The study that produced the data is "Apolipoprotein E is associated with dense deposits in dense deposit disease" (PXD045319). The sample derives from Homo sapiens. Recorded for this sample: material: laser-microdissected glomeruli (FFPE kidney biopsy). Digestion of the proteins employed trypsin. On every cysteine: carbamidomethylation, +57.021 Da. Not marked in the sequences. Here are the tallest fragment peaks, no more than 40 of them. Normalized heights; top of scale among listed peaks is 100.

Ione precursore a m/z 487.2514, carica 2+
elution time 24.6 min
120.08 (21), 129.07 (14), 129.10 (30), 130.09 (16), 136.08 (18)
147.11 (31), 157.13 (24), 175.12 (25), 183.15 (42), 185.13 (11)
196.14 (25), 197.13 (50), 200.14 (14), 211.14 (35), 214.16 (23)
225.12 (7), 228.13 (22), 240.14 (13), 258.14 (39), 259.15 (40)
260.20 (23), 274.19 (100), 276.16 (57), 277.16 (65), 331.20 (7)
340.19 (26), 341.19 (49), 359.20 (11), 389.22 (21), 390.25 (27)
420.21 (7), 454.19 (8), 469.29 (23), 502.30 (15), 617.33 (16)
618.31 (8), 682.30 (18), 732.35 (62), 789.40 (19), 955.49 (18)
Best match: QIDDIDVR - 99%
Mods: none | Formula: C40H68N12O16 | Calculated mass: 972.4876 Da | Intensity explained: 27% | Bonds covered: 6 of 7 | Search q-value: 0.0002 | Source protein: Apolipoprotein B-100 (APOB, P04114) | Position in protein: 4122-4129 | Order not fixed by the main ion series: Q1-I2
Peak annotations: 175.12 -> y1 | 214.16 -> a2 | 225.12 -> b2-17 | 274.19 -> y2 | 389.22 -> y3 | 454.19 -> b4-18 | 502.30 -> y4 | 617.33 -> y5 | 682.30 -> b6-18 | 732.35 -> y6